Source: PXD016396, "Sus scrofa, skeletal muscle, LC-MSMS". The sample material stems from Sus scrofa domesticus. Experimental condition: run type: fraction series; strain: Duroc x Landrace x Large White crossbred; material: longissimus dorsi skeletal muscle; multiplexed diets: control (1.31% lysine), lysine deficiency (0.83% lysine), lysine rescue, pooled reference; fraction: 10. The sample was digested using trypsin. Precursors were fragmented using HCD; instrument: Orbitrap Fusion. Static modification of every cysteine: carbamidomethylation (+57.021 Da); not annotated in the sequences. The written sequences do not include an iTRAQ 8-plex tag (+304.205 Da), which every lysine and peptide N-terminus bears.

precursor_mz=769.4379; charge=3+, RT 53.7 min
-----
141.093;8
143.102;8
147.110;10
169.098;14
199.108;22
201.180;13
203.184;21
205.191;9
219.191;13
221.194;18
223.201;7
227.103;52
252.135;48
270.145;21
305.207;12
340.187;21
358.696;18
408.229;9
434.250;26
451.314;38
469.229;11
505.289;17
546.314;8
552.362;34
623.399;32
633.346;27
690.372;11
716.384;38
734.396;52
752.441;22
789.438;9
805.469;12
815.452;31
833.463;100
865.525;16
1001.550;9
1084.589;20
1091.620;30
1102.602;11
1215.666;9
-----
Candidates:
1. EAQTVPATLPELEATK: 99%
PTMs: only the fixed ones
Mass error: -3.1 ppm
Explained intensity: 81%
Bond coverage: 13 of 15
Peak annotations: 169.10 is internal PA, 199.11 is internal PE-CO, 227.10 is internal PE, 252.14 is internal PAT-H2O, 270.15 is internal PAT, 340.19 is internal LPE, 434.25 is b1, 451.31 is y1, 469.23 is internal PELE, 505.29 is b2, 546.31 is y7++, 552.36 is y2, 623.40 is y3, 633.35 is b3, 716.38 is b4-H2O, 734.40 is b4, 752.44 is y4, 805.47 is a5, 815.45 is b5-H2O, 833.46 is b5, 865.53 is y5, 1001.55 is b7, 1084.59 is b8-H2O, 1091.62 is y7, 1102.60 is b8, 1215.67 is b9